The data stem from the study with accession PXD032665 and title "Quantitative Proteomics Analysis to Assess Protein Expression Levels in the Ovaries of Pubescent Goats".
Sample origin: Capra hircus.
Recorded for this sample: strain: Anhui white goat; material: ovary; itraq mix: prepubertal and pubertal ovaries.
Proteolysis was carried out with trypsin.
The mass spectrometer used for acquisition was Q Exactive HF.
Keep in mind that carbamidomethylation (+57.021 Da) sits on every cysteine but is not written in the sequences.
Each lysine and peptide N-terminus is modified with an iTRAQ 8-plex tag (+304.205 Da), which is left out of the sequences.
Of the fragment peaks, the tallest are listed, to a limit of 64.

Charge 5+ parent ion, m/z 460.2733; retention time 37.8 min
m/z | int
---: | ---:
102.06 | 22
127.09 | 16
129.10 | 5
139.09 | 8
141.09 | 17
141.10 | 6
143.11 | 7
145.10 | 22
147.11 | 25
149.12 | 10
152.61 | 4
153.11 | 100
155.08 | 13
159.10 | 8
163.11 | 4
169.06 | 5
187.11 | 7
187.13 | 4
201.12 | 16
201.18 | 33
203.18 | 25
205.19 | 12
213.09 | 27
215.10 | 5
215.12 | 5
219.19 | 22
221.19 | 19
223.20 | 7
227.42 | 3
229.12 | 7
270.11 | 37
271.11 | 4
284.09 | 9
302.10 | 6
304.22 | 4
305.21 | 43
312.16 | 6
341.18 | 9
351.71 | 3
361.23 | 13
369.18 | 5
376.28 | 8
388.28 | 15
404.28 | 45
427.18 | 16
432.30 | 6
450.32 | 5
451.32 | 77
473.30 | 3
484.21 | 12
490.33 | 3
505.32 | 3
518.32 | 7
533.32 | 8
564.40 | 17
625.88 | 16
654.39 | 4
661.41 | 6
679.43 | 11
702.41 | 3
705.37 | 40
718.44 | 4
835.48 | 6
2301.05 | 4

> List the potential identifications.
VEGDLKGPDVDIK
ID confidence: secure, 99%

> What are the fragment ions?
451.32: y1 | 564.40: y2 | 679.43: y3 | 404.28: b1 | 533.32: b2 | 705.37: b4 | 625.88: b6 2+ | 654.39: b7 2+ | 661.41: y3-H2O | 376.28: a1 | 505.32: a2 | 270.11: internal GPD | 312.16: internal PDV | 369.18: internal GPDV | 427.18: internal PDVD | 702.41: internal KGPD | 718.44: internal GDLK | 102.06: Imm-E | 305.21: tag ion

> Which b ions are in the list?
b1, b2, b4, b6 and b7.

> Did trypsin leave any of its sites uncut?
1: after K6.

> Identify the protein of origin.
AHNAK nucleoprotein (A0A8C2PCB1), residues 560 to 572 (not unique: other genes encoding it, 1).